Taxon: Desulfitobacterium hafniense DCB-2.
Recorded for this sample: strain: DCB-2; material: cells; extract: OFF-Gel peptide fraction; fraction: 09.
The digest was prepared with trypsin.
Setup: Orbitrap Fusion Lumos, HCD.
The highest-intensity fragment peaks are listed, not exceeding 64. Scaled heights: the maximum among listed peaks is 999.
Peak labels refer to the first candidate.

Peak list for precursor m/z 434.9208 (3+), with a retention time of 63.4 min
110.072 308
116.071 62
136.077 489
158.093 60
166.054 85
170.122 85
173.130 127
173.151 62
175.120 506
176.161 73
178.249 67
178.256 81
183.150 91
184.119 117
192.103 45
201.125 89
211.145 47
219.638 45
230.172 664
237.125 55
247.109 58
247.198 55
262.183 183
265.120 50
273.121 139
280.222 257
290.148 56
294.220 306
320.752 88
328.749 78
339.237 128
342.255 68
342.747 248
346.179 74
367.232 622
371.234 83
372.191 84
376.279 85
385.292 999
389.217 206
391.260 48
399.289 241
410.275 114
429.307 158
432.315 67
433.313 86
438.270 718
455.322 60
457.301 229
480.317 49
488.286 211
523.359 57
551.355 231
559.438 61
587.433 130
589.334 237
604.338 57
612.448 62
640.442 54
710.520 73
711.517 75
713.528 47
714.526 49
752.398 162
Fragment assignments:
ion	m/z
y1 +R	175.120
y2 +D	290.148
y3 +V	389.217
y4 +V	488.286
y5 +T	589.334
y6 +Y	752.398
b1 +[TMT6plex]-H	367.232
b1++	184.119
b2 +A	438.270
b2++	219.638
b3 +I	551.355
y1-NH3	158.093
y2-NH3	273.121
y3-NH3	372.191
a1	339.237
a2	410.275
a3	523.359
int(TV-CO)	173.130
int(TV)	201.125
int(YT-CO)	237.125
int(YT-H2O)	247.109
int(YT)	265.120
immonium H	110.072
immonium Y	136.077
intact tag	230.172
Interpretation: [TMT6plex]-HAIYTVVDR
Certainty: 0.99
Other candidates: none
Mods: a TMT 6/10/11-plex tag on the N-terminus
Monoisotopic mass: 1301.7295 Da
Mass error: +8.5 ppm
Matched intensity: 54%
Backbone bonds with an ion: 8 of 8
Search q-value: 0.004
From protein: Nitrogen regulatory protein P-II (Dhaf_1144, B8G0Y8)
Order taken from the database: none